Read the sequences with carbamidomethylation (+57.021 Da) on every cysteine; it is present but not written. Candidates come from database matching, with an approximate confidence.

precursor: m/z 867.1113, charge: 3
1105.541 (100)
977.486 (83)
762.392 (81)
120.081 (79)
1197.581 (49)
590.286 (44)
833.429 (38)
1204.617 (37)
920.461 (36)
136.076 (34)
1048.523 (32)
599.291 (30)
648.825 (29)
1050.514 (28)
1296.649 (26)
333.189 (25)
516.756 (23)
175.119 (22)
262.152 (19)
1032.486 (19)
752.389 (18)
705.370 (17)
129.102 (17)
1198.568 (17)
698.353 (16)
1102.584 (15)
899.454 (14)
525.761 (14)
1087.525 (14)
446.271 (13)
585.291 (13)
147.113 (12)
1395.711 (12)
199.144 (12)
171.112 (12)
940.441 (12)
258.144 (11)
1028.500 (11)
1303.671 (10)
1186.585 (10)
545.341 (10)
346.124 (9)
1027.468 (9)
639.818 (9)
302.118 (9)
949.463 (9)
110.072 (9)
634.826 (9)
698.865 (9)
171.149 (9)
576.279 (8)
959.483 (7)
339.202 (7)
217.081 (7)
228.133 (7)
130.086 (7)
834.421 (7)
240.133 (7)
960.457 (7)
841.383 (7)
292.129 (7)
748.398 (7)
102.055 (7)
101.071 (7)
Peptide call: VASVGKDEYTFVVVGAGSAGCVLASR (confidence 99%)
Elemental formula: C113H183N31O37S
Theoretical neutral mass: 2598.3112 Da
Mass error: +0.3 ppm
Bonds covered: 19 of 25
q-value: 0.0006
Taxon: Mus musculus
Precursor neutral mass: 2598.312 Da
Order not shown by the fragments: V1-A2, V4-Y9
Assigned peaks:
1105.541 (100) = y12
977.486 (83) = y10
762.392 (81) = y7
120.081 (79) = F immonium
1197.581 (49) = b11
590.286 (44) = b11-H2O++
833.429 (38) = y8
1204.617 (37) = y13
920.461 (36) = y9
136.076 (34) = Y immonium
1048.523 (32) = y11
599.291 (30) = b11++
648.825 (29) = b12++
1050.514 (28) = b10
1296.649 (26) = b12
333.189 (25) = y3
516.756 (23) = b10-H2O++
175.119 (22) = y1
262.152 (19) = y2
1032.486 (19) = b10-H2O
752.389 (18) = ?
705.370 (17) = y6
129.102 (17) = ?
1198.568 (17) = ?
698.353 (16) = b13++
1102.584 (15) = ?
899.454 (14) = ?
525.761 (14) = b10++
1087.525 (14) = y12-H2O
446.271 (13) = y4
585.291 (13) = ?
147.113 (12) = ?
1395.711 (12) = b13
199.144 (12) = VV internal
171.112 (12) = b2
940.441 (12) = ?
258.144 (11) = b3
1028.500 (11) = ?
1303.671 (10) = y14
1186.585 (10) = y13-H2O
545.341 (10) = y5
346.124 (9) = ?
1027.468 (9) = ?
639.818 (9) = b12-H2O++
302.118 (9) = ?
949.463 (9) = b9
110.072 (9) = ?
634.826 (9) = ?
698.865 (9) = ?
171.149 (9) = VV-CO internal
576.279 (8) = ?
959.483 (7) = y10-H2O
339.202 (7) = b4-H2O
217.081 (7) = ?
228.133 (7) = VGA internal
130.086 (7) = ?
834.421 (7) = ?
240.133 (7) = b3-H2O
960.457 (7) = y10-NH3
841.383 (7) = ?
292.129 (7) = ?
748.398 (7) = ?
102.055 (7) = E immonium
101.071 (7) = ?

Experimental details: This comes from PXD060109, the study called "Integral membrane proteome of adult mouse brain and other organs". Biological source: Mus musculus. Sample details: genotype: wild type; material: spleen; extract: integral membrane fraction (carbonate-extracted); time: adult. Digestion of the proteins employed trypsin.